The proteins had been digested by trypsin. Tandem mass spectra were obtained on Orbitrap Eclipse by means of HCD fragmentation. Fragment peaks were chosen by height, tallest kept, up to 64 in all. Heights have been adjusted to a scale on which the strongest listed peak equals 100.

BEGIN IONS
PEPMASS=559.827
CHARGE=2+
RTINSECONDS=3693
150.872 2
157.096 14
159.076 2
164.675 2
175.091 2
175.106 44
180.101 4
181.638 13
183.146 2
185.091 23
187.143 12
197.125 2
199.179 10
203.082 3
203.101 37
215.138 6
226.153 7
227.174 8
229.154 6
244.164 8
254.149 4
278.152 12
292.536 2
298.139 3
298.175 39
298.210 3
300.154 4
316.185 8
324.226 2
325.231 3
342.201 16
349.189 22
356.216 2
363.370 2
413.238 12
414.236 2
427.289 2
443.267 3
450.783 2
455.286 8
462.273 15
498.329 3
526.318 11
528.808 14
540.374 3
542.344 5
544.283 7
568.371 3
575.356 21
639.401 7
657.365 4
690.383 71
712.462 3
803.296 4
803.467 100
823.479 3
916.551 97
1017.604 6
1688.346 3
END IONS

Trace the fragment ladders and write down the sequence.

The 2+ precursor ion, m/z 559.827, has neutral mass 1117.639 Da.

y ladder (C-terminus first), start = water + proton (19.018):
y2 278.152: +259.134 = tentatively K + M, order unknown
y3 349.189: +71.037 = A
y4 462.273: +113.084 = L/I
y5 575.356: +113.083 = L/I
y6 690.383: +115.027 = D
y7 803.467: +113.084 = L/I
y8 916.551: +113.084 = L/I
y9 1017.604: +101.053 = T
Between the last y ion and the whole peptide (MH+): 101.04 = T

With a proton (1.007) as the starting point, the b ladder from the N-terminus reads:
b2 203.101: +202.094 = tentatively A + M, or T + T, order unknown
b3 316.185: +113.084 = L/I

Reading, N- to C-terminus: TTLLDLLA[259.134 Da] (unresolved stretches are given as masses). L is written for L/I.

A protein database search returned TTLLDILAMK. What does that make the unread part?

259.134 Da is MK, whose residues add up to 259.135.
Calculated mass 1117.642 Da; observed 1117.639 Da.

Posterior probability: 0.99
Peak annotations:
int. AM-CO	175.09
a2	175.11
b2-H2O	185.09
int. TL-CO	187.14
int. LL-CO	199.18
int. AM	203.08
b2	203.10
int. TL	215.14
int. LL	227.17
y2	278.15
b3-H2O	298.18
int. ILA	298.21
b3	316.19
int. LLD	342.20
y3	349.19
int. DILA	413.24
int. LLDI	455.29
y4	462.27
y5	575.36
y6	690.38
y7	803.47
y8	916.55
y9	1017.60